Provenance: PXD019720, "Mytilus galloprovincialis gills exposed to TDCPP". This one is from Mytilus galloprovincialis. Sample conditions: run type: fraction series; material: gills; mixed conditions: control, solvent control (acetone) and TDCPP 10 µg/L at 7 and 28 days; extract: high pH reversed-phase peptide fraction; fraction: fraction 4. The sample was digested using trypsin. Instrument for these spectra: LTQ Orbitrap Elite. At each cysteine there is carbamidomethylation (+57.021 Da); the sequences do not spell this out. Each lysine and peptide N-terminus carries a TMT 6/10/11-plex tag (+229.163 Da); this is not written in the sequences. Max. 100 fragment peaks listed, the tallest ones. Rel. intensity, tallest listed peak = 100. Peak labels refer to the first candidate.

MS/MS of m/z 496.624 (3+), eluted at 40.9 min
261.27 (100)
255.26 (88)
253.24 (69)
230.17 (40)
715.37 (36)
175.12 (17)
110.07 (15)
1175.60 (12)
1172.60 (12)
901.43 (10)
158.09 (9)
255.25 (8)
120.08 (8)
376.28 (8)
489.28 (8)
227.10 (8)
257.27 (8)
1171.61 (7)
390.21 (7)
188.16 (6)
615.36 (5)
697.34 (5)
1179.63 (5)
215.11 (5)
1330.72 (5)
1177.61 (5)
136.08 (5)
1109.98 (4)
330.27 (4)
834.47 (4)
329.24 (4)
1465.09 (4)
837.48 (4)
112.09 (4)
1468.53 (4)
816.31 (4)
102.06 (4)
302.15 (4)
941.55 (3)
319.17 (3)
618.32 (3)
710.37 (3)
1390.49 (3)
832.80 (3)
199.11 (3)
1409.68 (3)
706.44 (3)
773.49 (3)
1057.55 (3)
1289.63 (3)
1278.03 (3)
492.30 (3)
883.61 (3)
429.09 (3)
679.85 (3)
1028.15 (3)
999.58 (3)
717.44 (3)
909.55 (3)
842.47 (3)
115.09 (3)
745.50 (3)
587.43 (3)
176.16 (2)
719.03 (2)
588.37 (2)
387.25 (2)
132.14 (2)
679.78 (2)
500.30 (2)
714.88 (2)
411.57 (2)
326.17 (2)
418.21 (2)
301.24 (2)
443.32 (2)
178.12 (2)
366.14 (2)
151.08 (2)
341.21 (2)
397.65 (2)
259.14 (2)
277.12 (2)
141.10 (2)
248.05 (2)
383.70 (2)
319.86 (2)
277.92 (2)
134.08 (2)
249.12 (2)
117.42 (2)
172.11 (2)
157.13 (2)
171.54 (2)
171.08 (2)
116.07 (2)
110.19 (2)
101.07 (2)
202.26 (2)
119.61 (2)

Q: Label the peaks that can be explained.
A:
175.12  y1
319.17  y3
390.21  y4
489.28  y5
618.32  y6
715.37  y7
901.43  y9
587.43  b1
773.49  b3
387.25  b3(2+)
999.58  b5
500.30  b5(2+)
158.09  y1-NH3
215.11  y2-NH3
302.15  y3-NH3
745.50  a3
102.06  imm E
112.09  imm R-NH3
230.17  tag ion

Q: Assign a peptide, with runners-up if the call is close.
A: KGEPEVASGR, confident

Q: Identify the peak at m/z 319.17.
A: For m/z 319.17, the assignment is y3: the last 3 residues (SGR), charge 1+.